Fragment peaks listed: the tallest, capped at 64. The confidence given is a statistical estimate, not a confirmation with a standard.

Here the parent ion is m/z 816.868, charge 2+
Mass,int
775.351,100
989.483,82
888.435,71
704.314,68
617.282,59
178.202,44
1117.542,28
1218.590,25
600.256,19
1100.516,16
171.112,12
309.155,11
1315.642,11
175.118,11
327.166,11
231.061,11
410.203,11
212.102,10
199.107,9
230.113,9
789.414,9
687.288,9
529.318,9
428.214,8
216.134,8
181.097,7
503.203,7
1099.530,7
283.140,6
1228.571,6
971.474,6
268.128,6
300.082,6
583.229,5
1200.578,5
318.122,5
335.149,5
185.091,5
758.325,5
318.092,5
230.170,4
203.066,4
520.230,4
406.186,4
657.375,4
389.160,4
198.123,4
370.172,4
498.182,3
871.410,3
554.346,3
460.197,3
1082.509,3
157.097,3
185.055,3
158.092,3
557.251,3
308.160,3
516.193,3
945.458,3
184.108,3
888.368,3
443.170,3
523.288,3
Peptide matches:
1. DDSPTQTLASPNAC[Carbamidomethyl]R	very strong
PTMs: carbamidomethylation on C14
Intensity explained: 83%
Bonds covered: 13 of 14
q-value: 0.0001
Protein match: TBC1 domain family member 15 (Tbc1d15, Q9CXF4)
Protein positions: 653-667
Protein's organism: Mus musculus
Order not fixed by the main ion series: none
Interpreted peaks: 175.118 = y1; 335.149 = y2; 406.186 = y3; 520.230 = y4; 617.282 = y5; 704.314 = y6; 775.351 = y7; 888.435 = y8; 989.483 = y9; 1117.542 = y10; 1218.590 = y11; 1315.642 = y12; 231.061 = b2; 318.092 = b3; 516.193 = b5; 158.092 = y1-17; 318.122 = y2-17; 389.160 = y3-17; 503.203 = y4-17; 600.256 = y5-17; 687.288 = y6-17; 758.325 = y7-17; 871.410 = y8-17; 971.474 = y9-18; 1099.530 = y10-18; 1100.516 = y10-17; 1200.578 = y11-18; 300.082 = b3-18; 498.182 = b5-18; 203.066 = a2; 157.097 = SP-28 internal; 171.112 = PT-28 internal; 181.097 = PT-18 internal; 184.108 = PN-28 internal; 185.091 = SP internal; 199.107 = PT internal; 212.102 = PN internal; 230.113 = TQ internal; 283.140 = PNA internal; 309.155 = PTQ-18 internal; 327.166 = PTQ internal; 370.172 = ASPN internal; 428.214 = PTQT internal; 443.170 = PNAC[Carbamidomethyl] internal

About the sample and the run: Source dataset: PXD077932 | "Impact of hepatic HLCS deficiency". The sample was sourced from Mus musculus. Recorded for this sample: run type: fraction series; material: liver; genotype: Hlcs floxed; time: 24 h fasted; tmt mix: eGFP-injected control and iCre-injected Hlcs liver knockout; fraction: 10. Digestion enzyme: trypsin. Run on Orbitrap Fusion Lumos, fragmented with HCD.